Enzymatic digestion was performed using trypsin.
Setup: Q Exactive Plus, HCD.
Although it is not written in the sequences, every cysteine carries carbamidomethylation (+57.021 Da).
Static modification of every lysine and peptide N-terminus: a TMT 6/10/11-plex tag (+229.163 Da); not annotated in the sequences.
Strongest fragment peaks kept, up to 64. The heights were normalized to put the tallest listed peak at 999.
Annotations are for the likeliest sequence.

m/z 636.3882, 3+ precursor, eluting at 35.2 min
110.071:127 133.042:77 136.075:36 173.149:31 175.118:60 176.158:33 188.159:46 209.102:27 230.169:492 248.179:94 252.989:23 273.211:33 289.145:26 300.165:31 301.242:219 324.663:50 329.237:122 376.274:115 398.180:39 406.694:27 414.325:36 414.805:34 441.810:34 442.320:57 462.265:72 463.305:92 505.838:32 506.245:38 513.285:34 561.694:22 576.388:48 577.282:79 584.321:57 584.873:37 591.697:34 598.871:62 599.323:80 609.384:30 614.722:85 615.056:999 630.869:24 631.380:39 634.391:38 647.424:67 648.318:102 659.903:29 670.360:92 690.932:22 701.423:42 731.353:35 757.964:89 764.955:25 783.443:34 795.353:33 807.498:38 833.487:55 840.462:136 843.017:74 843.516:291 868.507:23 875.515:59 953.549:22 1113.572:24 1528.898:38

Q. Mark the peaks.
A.
230.169,intact tag
301.242,a1
329.237,b1
376.274,y1
414.325,a2
442.320,b2
463.305,y2
576.388,y3
615.056,precursor-CH4SO^3
630.869,b7^2
647.424,y4
659.903,y8^2
833.487,y6

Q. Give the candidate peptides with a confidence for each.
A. VLM[Oxidation]KQGEALSK
Match confidence: 0.99